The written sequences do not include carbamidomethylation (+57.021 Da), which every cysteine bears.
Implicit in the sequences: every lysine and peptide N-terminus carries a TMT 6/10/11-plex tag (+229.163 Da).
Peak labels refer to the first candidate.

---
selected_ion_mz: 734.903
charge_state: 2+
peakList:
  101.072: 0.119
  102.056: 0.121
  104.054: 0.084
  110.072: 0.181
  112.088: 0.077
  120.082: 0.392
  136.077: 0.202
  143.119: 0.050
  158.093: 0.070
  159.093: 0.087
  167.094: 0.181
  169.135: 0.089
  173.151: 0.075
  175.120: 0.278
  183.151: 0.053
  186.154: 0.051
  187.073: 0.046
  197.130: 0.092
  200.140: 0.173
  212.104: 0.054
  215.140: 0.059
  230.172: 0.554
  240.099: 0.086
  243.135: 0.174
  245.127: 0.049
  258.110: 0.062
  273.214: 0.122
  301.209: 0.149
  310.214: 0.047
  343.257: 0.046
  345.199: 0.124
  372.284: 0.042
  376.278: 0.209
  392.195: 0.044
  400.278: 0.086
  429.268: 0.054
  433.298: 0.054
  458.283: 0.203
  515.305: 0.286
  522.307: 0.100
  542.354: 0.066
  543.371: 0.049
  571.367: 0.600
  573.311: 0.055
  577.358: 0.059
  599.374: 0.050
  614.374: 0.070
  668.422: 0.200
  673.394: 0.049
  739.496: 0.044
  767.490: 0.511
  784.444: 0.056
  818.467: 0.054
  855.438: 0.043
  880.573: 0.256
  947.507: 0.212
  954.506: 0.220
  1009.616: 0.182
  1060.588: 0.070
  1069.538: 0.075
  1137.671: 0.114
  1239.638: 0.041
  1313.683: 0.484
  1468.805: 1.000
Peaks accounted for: 175.120 (y1+), 522.307 (y4+), 855.438 (y7+), 954.506 (y8+), 1069.538 (y9+), 301.209 (b1+), 400.278 (b2+), 515.305 (b3+), 614.374 (b4+), 818.467 (b6+), 947.507 (b7+), 1060.588 (b8+), 158.093 (y1-NH3+), 245.127 (y2-NH3+), 392.195 (y3-NH3+), 273.214 (a1+), 372.284 (a2+), 1468.805 (parent+), 102.056 (Imm-E), 112.088 (Imm-R-NH3), 120.082 (Imm-F), 230.172 (cleaved tag)
Sequence: AVDVFGELFSR (prob. 99%)
Modified residues: only the fixed ones
Molecular formula: C65[13C]4H106N15[15N]O19
Theoretical neutral mass: 1467.7925 Da
Matched intensity: 43%
Bonds covered: 8 of 10
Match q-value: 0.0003
Protein: MBL fold metallo-hydrolase (H16_B1182, Q0K201)
Location: 308-318
Species: Cupriavidus necator
Residues the ladder does not order: F5-G6, F9-S10

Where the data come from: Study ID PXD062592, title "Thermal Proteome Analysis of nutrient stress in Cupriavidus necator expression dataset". organism=Cupriavidus necator H16. Sample conditions: strain: H16; material: cells. Enzyme used for proteolysis: trypsin. Mass spectrometer: Q Exactive. Processing: isotope clusters collapsed and converted to charge 1; other peaks left as measured.